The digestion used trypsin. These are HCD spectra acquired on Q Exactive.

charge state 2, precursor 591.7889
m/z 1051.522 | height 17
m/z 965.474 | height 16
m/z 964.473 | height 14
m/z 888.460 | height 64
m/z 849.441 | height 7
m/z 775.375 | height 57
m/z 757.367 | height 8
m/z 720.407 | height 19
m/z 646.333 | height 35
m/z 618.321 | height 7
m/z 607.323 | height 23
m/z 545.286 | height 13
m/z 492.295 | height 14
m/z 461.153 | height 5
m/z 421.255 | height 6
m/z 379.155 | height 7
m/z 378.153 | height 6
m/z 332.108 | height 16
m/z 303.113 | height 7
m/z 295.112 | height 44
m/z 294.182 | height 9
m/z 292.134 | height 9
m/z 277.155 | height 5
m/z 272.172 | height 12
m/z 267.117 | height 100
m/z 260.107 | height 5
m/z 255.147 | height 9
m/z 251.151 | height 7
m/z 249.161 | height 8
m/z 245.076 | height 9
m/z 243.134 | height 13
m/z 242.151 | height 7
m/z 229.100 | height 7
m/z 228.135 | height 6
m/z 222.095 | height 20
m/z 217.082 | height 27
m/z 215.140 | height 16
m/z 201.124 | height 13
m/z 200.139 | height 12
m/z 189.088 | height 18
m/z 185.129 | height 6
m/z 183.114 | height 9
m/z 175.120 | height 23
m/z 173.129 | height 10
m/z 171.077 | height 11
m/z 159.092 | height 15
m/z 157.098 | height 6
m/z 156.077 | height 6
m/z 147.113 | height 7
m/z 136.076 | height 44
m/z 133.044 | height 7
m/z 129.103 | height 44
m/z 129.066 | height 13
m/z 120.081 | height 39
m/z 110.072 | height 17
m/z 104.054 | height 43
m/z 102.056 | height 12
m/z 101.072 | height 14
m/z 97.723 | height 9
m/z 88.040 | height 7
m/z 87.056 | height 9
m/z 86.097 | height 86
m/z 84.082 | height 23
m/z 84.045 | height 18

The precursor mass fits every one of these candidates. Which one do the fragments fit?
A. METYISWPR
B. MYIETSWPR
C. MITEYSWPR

MYIETSWPR, labeled B. Ion types: b and y; matched: 4 for A, 8 for B and 4 for C.

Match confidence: 99%
Fragment assignments:
ion	m/z
y1+	175.120
y2+	272.172
y4+	545.286
y5+	646.333
y6+	775.375
y7+	888.460
y8+	1051.522
b2+	295.112
y2-NH3+	255.147
y6-H2O+	757.367
a2+	267.117
int(TS-H2O)	171.077
int(TS)	189.088
int(IE-CO)	215.140
int(IE)	243.134
int(YI-CO)	249.161
int(YI)	277.155
immonium E-H2O	84.045
immonium L/I	86.097
immonium E	102.056
immonium M	104.054
immonium Y	136.076
immonium W	159.092